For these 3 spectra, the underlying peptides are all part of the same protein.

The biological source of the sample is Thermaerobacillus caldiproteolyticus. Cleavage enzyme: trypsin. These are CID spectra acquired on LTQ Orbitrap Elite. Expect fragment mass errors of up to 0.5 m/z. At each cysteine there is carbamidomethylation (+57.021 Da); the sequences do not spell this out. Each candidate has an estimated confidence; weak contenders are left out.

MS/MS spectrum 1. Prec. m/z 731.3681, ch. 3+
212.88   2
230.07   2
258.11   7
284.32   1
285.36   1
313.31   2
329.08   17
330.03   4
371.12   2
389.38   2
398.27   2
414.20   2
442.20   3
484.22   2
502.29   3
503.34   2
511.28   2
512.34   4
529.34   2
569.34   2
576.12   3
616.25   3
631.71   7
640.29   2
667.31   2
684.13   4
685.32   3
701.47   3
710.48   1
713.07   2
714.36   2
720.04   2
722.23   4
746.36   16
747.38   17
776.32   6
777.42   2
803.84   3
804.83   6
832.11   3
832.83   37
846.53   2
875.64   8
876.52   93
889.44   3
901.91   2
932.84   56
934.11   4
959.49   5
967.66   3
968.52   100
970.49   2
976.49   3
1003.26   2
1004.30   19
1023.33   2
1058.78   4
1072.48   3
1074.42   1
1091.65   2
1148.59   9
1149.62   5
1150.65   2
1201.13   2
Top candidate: WAALSGDPEDIYRTDELIK - 0.99
Labelled peaks:
ion	m/z
a2	230.07
b2	258.11
b3	329.08
b4	442.20
y4-H2O	484.22
y4	502.29
b5-H2O	511.28
y9^2	576.12
y12^2	746.36
y13^2	803.84
y14^2	832.83
y15^2	875.64
y16^2	932.84

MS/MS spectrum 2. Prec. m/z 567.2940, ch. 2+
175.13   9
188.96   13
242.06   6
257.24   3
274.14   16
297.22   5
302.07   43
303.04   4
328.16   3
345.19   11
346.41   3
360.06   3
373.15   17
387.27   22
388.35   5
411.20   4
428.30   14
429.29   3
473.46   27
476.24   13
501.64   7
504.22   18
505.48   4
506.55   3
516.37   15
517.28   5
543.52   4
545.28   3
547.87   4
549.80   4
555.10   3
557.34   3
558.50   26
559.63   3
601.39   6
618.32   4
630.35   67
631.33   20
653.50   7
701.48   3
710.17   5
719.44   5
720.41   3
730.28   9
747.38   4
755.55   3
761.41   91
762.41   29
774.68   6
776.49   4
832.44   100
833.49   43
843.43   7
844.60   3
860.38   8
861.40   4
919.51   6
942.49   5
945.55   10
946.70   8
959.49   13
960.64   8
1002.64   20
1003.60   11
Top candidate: MGLAMNELVR - 0.99
Labelled peaks:
ion	m/z
y1	175.13
b2	188.96
y2-NH3	257.24
y2 or a3	274.14
b3	302.07
a4	345.19
b4	373.15
y3	387.27
y3+i	388.35
y8^2	473.46
a5	476.24
b5	504.22
y4	516.37
y4+i	517.28
precursor-H2O^2	558.50
b6	618.32
y5	630.35
y5+i	631.33
b7-NH3	730.28
b7	747.38
y6	761.41
y6+i	762.41
y7	832.44
y7+i	833.49
b8-NH3	843.43
b8-NH3+i	844.60
b8	860.38
b8+i	861.40
b9-NH3	942.49
y8	945.55
y8+i	946.70
b9	959.49
b9+i	960.64
y9	1002.64
y9+i	1003.60

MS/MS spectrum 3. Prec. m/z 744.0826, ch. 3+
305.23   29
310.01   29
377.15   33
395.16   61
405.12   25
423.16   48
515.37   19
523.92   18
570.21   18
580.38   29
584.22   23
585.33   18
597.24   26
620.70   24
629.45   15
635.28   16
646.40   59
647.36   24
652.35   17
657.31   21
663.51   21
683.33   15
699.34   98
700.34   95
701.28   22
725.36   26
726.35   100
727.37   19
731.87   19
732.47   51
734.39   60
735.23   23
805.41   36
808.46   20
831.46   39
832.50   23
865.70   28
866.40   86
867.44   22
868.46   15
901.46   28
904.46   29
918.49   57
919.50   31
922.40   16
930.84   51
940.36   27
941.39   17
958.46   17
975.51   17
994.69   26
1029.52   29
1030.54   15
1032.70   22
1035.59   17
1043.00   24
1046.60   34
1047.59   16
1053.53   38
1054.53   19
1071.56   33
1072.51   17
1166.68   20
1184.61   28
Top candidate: ELEKDETLLIQSGKPVGVFK - 0.99
Labelled peaks:
ion	m/z
b7^2	423.16
y10^2	523.92
y11^2	580.38
y17^3	620.70
y6	646.40
y6+i	647.36
b6-H2O	726.35
b6-H2O+i	727.37
y15^2	808.46
y8	831.46
y8+i	832.50
y16^2	866.40
y9	918.49
b8	958.46
y18^2	994.69
y10	1046.60
y10+i	1047.59
b9-H2O	1053.53
b9	1071.56
b9+i	1072.51
b10-H2O	1166.68
b10	1184.61

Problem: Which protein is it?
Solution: Urocanate hydratase (hutU, A0A7W0BZC4).

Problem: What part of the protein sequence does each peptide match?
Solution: ELEKDETLLIQSGKPVGVFK (72-91), WAALSGDPEDIYRTDELIK (361-379), MGLAMNELVR (419-428).

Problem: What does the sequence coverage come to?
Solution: Coverage: 49 of 558 residues, 9%.